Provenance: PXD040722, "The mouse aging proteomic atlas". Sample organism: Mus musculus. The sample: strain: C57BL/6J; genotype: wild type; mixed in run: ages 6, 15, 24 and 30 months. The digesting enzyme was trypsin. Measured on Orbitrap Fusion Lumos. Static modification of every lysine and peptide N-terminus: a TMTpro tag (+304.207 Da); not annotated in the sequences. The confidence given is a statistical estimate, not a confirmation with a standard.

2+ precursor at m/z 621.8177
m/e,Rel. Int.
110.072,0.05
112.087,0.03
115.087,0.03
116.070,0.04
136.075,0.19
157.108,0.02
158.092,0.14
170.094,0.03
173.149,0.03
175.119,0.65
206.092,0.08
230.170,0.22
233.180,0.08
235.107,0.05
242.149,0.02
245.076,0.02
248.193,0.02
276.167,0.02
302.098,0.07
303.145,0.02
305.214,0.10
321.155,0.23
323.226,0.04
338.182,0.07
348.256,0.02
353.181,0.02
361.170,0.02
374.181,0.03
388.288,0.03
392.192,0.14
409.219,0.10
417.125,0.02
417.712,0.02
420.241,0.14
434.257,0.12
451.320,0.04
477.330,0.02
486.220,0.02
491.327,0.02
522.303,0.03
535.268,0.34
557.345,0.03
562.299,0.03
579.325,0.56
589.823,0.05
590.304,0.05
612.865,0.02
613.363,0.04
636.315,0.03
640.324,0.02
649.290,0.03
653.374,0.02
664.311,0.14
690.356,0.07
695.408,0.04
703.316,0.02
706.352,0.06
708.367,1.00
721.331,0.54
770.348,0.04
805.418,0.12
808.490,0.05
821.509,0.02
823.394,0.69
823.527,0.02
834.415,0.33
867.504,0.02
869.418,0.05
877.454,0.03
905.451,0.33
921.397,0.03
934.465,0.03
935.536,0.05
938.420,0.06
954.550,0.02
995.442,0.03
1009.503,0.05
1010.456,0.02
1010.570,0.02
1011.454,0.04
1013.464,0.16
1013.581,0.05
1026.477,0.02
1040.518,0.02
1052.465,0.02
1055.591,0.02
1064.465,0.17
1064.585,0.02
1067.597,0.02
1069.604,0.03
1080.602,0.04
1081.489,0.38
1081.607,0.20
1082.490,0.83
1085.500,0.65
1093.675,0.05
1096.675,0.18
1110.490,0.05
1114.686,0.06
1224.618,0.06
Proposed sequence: N(deam)DEGIAYR [0.99]
Modifications: deamidation on N1
Precursor error: -0.3 ppm
Bond coverage: 7 of 7
Protein match: Peroxiredoxin-2 (Prdx2, Q61171)
Location: 120-127
Protein's organism: Mus musculus
Observed mass: 1241.621 Da
Order not fixed by the main ion series: none
Fragment matches:
708.367 y6
823.394 y7
175.119 y1
579.325 y5
721.331 b4
535.268 b2
905.451 b6
834.415 b5
321.155 y2-NH3
136.075 immonium Y
158.092 y1-NH3
392.192 y3-NH3
420.241 b1
664.311 b3
409.219 y3
305.214 intact tag
302.098 internal DEG
690.356 y6-H2O
338.182 y2
235.107 internal AY
636.315 a3
522.303 y4
112.087 immonium R-NH3
877.454 a6
562.299 y5-NH3
245.076 internal DE
242.149 internal GIA
703.316 b4-H2O
157.108 y1-H2O